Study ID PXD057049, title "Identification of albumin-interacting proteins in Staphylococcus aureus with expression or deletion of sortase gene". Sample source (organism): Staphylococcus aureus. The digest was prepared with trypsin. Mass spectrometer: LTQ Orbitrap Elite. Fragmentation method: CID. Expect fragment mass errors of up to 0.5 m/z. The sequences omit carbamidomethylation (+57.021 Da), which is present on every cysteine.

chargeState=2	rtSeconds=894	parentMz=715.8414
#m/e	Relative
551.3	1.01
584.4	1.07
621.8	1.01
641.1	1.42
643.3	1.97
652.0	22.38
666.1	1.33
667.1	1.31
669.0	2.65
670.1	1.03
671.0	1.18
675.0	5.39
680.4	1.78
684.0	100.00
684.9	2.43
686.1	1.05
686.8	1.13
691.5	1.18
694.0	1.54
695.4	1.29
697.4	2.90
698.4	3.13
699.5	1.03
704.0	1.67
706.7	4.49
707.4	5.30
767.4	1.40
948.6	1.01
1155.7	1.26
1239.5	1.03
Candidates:
- VYRGM[Oxidation]GSLGAM[Oxidation]EK [fairly confident, 90%]
Formula: C59H99N17O20S2 | Precursor mass error: -0.8 ppm | Bonds covered: 0 of 12 | Protein's organism: Staphylococcus aureus | Observed mass: 1429.668 Da | Order not fixed by the main ion series: V1-K13
Peaks accounted for: no ion series assigned